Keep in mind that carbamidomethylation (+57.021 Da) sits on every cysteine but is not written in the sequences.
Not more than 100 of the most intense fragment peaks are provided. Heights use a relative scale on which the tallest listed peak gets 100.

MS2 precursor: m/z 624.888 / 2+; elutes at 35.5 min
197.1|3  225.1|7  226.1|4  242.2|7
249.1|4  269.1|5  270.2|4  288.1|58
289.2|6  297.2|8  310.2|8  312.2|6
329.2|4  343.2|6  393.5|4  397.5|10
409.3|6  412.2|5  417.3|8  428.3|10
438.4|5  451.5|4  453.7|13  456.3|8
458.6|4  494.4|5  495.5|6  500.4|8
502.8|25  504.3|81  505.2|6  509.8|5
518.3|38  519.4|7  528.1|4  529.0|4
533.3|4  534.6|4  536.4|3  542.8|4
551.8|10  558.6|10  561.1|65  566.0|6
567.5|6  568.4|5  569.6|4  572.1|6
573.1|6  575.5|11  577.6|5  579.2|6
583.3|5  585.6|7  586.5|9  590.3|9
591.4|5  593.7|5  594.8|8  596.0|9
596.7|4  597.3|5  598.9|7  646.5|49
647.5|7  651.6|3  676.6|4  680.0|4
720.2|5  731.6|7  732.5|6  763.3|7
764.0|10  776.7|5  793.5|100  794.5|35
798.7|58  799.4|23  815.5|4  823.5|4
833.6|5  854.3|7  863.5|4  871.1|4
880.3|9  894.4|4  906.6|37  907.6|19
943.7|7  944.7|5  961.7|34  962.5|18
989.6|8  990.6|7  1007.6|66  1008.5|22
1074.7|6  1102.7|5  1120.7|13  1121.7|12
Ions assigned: y2 +LR at 288.1 | y3 +E at 417.3 | y4 +T at 518.3 | y5 +K at 646.5 | y6 +F at 793.5 | y6^2 at 397.5 | y7 +I at 906.6 | y7^2 at 453.7 | y8 +T at 1007.6 | y8^2 at 504.3 | y9 +L at 1120.7 | y9^2 at 561.1 | b2 +KL at 242.2 | b4 +TI at 456.3 | b6 +FK at 731.6 | b8 +TE at 961.7 | b9 +L at 1074.7 | y4-18 at 500.4 | y8-18 at 989.6 | y9-18 at 1102.7 | b2-17 at 225.1 | b4-18 at 438.4 | b7-17 at 815.5 | b8-18 at 943.7 | a4 at 428.3 | a5 at 575.5 | y4 isotope at 519.4 | y5 isotope at 647.5 | y6 isotope at 794.5 | y7 isotope at 907.6 | b8-18 isotope at 944.7 | b8 isotope at 962.5 | y8 isotope at 1008.5
Possible sequences:
  KLTIFKTELR	very strong
PTMs: none
Chemical formula: C58H101N15O15
Calculated mass: 1247.7602 Da
Taxon: Homo sapiens
Precursor neutral mass: 1247.761 Da
Residues whose order the peaks leave open: none

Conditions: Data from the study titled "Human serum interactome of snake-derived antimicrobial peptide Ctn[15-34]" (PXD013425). Derived from Homo sapiens. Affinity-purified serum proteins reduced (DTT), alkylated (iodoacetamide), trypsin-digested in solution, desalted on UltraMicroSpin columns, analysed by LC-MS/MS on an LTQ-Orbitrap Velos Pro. Protease used: trypsin. MS2 spectra: CID, acquired on LTQ Orbitrap Velos. MS2 resolution: low (0.5 m/z tolerance).